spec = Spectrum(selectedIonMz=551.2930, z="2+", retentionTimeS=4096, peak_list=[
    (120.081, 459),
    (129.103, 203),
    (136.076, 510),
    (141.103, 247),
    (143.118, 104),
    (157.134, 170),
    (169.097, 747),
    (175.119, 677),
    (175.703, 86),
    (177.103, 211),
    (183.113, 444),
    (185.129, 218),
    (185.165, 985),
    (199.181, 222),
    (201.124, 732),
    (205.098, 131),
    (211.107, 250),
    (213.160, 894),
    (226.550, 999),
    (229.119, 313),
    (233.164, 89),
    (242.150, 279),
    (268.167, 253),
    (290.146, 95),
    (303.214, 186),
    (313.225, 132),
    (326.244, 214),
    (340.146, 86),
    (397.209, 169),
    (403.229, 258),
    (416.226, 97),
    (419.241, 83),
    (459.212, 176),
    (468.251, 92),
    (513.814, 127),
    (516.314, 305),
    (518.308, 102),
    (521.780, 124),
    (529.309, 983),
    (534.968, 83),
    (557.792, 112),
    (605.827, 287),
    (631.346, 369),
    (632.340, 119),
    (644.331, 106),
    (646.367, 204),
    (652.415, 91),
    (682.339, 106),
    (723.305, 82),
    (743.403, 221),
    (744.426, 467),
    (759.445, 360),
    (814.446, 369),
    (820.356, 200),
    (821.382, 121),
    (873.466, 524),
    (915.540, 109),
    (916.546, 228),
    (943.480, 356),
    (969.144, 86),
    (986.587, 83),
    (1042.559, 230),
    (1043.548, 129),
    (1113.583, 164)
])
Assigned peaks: 175.119 y1+, 290.146 y2+, 403.229 y3+, 516.314 y4+, 631.346 y5+, 744.426 y6+, 873.466 y7+, 229.119 b2+, 211.107 b2-H2O+, 201.124 a2+
Candidate: EVELDLLDR
ID confidence: very strong
Elemental formula: C47H80N12O18 | Explained intensity: 23% | Bond coverage: 7 of 8 | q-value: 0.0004 | From protein: glycine--tRNA ligase (FOMPIDRAFT_1112855, S8EPC4) | Location: 295-303 | Residues the ladder does not order: E1-V2

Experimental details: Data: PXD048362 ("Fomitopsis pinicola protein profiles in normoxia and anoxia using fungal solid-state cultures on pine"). The specimen is from Fomitopsis pinicola. Digestion: trypsin. The spectra were recorded on Orbitrap Exploris 480.